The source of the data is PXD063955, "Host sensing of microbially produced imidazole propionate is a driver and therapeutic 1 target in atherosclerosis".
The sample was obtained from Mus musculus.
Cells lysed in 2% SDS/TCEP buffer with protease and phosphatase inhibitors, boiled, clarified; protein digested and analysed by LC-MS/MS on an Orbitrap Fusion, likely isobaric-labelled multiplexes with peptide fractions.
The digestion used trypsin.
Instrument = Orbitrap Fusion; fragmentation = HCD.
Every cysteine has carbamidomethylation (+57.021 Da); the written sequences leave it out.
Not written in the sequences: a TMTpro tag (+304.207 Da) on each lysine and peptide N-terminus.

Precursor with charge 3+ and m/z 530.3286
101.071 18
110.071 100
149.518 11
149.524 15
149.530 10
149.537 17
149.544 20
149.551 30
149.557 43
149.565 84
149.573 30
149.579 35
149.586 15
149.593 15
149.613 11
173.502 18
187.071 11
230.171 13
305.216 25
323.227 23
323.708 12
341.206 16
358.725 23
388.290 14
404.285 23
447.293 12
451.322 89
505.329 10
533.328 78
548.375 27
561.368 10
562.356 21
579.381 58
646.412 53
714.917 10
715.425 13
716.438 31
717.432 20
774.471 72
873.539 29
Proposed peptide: VEIQVHQK
How sure: 99%
Next best: none close
Modifications: only the fixed ones
Formula: C59[13C]14H123N15[15N]4O19
Calculated mass: 1587.9594 Da
Precursor error: +2.9 ppm
Share of listed intensity explained: 55%
Cleavages seen: 7 of 7
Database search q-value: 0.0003
From protein: PHD finger protein 21A (Phf21a, Q6ZPK0)
Protein positions: 12-19
Species: Mus musculus
Precursor neutral mass: 1587.964 Da
Stretches of unproven order: none
Assignments:
451.32: y1
579.38: y2
716.44: y3
358.73: y3^2+
404.29: b1
533.33: b2
646.41: b3
774.47: b4
873.54: b5
561.37: y2-18
562.36: y2-17
505.33: a2
101.07: imm(Q)
110.07: imm(H)
305.22: tag ion